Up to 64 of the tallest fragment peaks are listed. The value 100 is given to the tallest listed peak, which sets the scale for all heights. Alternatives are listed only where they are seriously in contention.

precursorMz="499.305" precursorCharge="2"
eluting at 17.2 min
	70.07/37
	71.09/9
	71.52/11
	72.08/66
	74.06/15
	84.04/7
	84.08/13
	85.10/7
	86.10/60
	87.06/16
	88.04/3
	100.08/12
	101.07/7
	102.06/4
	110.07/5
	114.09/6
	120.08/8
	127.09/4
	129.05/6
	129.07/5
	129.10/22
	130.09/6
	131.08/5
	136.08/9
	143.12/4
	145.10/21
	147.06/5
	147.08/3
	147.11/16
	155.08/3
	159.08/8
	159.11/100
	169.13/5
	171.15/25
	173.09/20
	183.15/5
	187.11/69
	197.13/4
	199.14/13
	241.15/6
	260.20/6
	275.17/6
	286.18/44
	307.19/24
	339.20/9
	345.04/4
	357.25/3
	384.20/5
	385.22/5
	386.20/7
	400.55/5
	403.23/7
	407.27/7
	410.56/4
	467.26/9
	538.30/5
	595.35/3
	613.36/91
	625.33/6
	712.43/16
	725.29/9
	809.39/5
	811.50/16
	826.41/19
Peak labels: y1 +K = 147.11; y2 +Q = 275.17; y3 +Q = 403.23; y5 +PL = 613.36; y5++ = 307.19; y6 +V = 712.43; y7 +V = 811.50; b2 +SV = 187.11; b3 +V = 286.18; y1-H2O = 129.10; y1-NH3 = 130.09; y3-H2O = 385.22; y3-NH3 = 386.20; a2 = 159.11; internal VP-CO = 169.13; internal VV-CO = 171.15; internal VP = 197.13; internal VV = 199.14; internal PLQ = 339.20; internal PLQQ = 467.26; immonium P = 70.07; immonium V = 72.08; immonium Q-NH3 = 84.04; immonium K-NH3 = 84.08; immonium L/I = 86.10; immonium Q = 101.07
Assignment: SVVVPLQQK (confident, 99%)
PTMs: none | Formula: C45H80N12O13 | Explained intensity: 71% | Protein: Tectonic-1 (TCTN1, Q2MV58) | Taxon: Homo sapiens | Order not fixed by the main ion series: S1-V2, P5-L6

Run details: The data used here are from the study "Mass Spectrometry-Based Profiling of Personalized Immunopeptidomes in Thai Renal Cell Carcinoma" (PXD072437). Species: Homo sapiens. Immunopeptidomes of renal cell carcinoma tumours from 13 patients were profiled to find tumour-specific HLA class I ligands and neoantigens. Patient exome sequencing gave personalised protein databases. Peptides were identified by database search and de novo sequencing, and each tumour's peptides were fractionated and run as a fraction series. The sample: material: kidney tumour tissue; clinical group: renal cell carcinoma; extract: HLA class I immunopeptides (W6/32 immunoprecipitation); fraction: 1. Undigested sample; no protease applied. Data were collected on Q Exactive HF.